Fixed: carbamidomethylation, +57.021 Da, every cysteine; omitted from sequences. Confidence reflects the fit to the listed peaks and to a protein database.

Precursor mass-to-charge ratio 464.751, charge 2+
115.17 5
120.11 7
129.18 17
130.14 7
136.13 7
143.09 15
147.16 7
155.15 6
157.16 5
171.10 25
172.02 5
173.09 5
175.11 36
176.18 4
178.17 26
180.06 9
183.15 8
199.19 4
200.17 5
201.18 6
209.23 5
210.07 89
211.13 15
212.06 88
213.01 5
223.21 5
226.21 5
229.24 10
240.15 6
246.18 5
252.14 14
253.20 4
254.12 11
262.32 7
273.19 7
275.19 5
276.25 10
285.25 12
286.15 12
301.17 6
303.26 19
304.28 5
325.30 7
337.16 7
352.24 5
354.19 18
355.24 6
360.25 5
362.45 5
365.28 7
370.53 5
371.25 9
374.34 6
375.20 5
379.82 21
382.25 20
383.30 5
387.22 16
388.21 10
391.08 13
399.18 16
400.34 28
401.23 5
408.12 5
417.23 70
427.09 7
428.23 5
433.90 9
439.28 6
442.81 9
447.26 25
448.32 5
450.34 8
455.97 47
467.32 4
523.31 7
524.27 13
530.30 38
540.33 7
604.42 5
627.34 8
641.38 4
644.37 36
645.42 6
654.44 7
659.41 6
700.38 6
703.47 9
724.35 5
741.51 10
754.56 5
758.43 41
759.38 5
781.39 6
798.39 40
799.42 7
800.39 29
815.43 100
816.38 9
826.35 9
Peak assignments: a2 = 143.09; y1-H2O = 157.16; b2 = 171.10; y1 = 175.11; b3 = 285.25; y2-NH3 = 286.15; y2 = 303.26; y6++ = 379.82; b4-NH3 = 382.25; b4-NH3 isotope = 383.30; b4 or y3-H2O = 399.18; y3 = 417.23; parent-H2O++ = 455.97; y4 = 530.30; y5-NH3 = 627.34; y5 = 644.37; y5 isotope = 645.42; y6 = 758.43; y6 isotope = 759.38; y7-NH3 = 798.39; y7-NH3 isotope = 799.42; y7 = 815.43; y7 isotope = 816.38
What it could be: {"LGNNLNQR": "almost certain"}
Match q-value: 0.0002; Precursor neutral mass: 927.487 Da; Stretches of unproven order: none

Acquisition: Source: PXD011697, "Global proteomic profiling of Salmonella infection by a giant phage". Species sampled: Salmonella phage SPN3US. For digestion, trypsin was used. Acquisition was done on Orbitrap Fusion Lumos. The fragment scans are low resolution (about ±0.5 m/z).